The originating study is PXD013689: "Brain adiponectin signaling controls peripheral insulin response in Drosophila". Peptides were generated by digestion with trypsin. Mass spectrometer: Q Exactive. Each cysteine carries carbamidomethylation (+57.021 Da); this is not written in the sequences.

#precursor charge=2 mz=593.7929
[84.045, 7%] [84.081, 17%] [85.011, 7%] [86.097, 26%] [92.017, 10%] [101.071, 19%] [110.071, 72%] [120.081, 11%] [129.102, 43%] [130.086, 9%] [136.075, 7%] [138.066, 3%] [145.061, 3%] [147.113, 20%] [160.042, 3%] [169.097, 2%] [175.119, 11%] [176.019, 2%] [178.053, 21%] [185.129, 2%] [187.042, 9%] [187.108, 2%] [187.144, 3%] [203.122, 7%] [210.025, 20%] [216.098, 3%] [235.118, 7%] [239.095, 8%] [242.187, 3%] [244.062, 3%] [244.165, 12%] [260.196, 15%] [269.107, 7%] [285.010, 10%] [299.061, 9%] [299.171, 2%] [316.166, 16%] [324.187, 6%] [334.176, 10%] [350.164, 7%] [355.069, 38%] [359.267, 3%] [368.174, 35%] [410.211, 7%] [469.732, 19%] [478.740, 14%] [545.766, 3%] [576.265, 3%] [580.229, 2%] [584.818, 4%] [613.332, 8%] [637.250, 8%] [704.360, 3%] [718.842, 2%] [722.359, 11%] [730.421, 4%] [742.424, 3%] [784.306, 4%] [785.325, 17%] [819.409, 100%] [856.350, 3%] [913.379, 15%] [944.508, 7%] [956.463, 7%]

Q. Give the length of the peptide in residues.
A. Number of residues: 11.

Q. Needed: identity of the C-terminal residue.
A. It is arginine (R).

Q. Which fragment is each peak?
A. 175.119 is y1 +R; 722.359 is y7; 819.409 is y8 +P; 410.211 is y8²⁺; 956.463 is y9 +H; 478.740 is y9²⁺; 368.174 is b3 +VMH; 350.164 is b6²⁺ +PSF; 704.360 is y7-H2O; 469.732 is y9-H2O²⁺; 203.122 is a2; 110.071 is immonium H; 120.081 is immonium F

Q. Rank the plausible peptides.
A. VMHPSFANAGR, probable, 95%

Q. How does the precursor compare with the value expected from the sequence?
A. The expected m/z is 593.7929, making the error -0.1 ppm.